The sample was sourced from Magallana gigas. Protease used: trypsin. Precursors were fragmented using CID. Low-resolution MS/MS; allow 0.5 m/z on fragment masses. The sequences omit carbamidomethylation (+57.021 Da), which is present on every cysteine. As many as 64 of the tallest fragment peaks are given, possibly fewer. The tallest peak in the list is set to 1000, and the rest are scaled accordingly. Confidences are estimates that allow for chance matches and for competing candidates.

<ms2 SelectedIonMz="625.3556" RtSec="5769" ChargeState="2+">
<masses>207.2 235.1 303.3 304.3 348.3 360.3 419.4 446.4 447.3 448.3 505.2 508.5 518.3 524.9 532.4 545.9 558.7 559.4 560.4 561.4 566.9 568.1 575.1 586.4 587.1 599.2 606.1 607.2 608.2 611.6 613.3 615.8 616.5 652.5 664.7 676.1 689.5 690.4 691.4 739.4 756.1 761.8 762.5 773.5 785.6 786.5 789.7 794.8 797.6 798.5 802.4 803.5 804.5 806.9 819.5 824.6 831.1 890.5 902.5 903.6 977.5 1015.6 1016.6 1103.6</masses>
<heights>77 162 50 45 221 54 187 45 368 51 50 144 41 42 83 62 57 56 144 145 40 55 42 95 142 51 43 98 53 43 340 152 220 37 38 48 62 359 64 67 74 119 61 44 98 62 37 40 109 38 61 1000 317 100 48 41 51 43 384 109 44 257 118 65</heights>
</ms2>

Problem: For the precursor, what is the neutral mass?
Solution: Mass (neutral) 1248.697 Da, computed as (m/z − 1.00728) × 2.

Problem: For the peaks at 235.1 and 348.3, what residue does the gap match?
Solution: Delta = 113.2; match: leucine or isoleucine (L/I) (residue mass 113.1).

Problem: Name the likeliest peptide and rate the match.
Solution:
- YALVIEDSVIK, 99%

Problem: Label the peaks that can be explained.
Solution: 446.4 y4; 561.4 y5; 690.4 y6; 803.5 y7; 902.5 y8; 1015.6 y9; 508.5 y9²⁺; 235.1 b2; 348.3 b3; 447.3 b4; 560.4 b5; 689.5 b6; 1103.6 b10; 207.2 a2; 419.4 a4; 532.4 a5; 616.5 precursor-H2O²⁺; 448.3 b4 M+1; 691.4 y6 M+1; 903.6 y8 M+1; 1016.6 y9 M+1

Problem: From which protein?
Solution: Peroxiredoxin-5 (CGI_10017617, K1PVC4), residues 155 to 165 (not unique: other genes encoding it, 2).

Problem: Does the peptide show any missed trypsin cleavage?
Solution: None were missed.

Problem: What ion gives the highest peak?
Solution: At m/z 803.5 the ion is y7, which denotes the last 7 residues (IEDSVIK), charge 1+.

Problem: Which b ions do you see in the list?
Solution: b2, b3, b4, b5, b6 and b10.